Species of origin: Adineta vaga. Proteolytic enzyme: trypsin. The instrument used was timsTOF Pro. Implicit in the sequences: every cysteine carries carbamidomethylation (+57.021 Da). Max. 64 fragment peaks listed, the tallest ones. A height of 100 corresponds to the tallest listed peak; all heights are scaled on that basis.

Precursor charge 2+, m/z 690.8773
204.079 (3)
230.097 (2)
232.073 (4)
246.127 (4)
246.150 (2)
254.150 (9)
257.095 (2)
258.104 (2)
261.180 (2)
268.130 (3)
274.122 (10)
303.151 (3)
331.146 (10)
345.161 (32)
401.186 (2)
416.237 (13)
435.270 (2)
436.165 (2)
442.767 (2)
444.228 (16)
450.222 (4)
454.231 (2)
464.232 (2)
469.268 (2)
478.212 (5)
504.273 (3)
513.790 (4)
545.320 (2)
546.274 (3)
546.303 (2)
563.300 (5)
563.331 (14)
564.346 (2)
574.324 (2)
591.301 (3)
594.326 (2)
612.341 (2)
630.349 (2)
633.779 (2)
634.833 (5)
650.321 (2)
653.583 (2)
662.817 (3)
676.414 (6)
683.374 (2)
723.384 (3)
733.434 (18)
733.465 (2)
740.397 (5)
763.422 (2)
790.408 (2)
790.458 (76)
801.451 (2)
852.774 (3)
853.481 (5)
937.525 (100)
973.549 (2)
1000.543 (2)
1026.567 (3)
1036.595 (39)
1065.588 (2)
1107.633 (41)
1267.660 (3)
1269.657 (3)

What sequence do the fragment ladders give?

Precursor m/z = 690.8773, charge = 2+, neutral mass = 1379.740 Da.

y ladder (C-terminus first), start = water + proton (19.018):
y(n) 435.270: +416.252 = a gap of unknown composition
y(n) 563.331: +128.061 = Q
y(n) 676.414: +113.083 = L/I
y(n) 733.434: +57.020 = G
y(n) 790.458: +57.024 = G
y(n) 937.525: +147.067 = F
y(n) 1036.595: +99.070 = V
y(n) 1107.633: +71.038 = A
y(n) 1267.660: +160.027 = C(+57.02)
What remains between the final y ion and the whole peptide (MH+)? 113.09 = L/I

b ladder, starting at 1.007 for a proton, read from the N-terminus:
b2 274.122: +273.115 = a gap that fits C(+57.02) + L/I, or S + W (order open)
b3 345.161: +71.039 = A
b4 444.228: +99.067 = V
b5 591.301: +147.073 = F

Sequence with mass gaps: LCAVFGGLQ[gap 416.252]. L is written for L/I.

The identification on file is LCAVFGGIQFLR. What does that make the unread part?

FLR accounts for the 416.252 gap (calc. 416.254).
The whole peptide comes to 1379.738 Da, against 1379.740 measured.

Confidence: confident, 99%
Labelled peaks:
204.079	CA-CO internal
232.073	CA internal
246.127	a2
274.122	b2
331.146	CAV internal
345.161	b3
435.270	y3
444.228	b4
469.268	y8 2+
478.212	CAVF internal
545.320	y4-H2O
546.303	y4-NH3
563.300	a5
563.331	y4
591.301	b5
676.414	y5
733.434	y6
790.458	y7
937.525	y8
1036.595	y9
1107.633	y10
1267.660	y11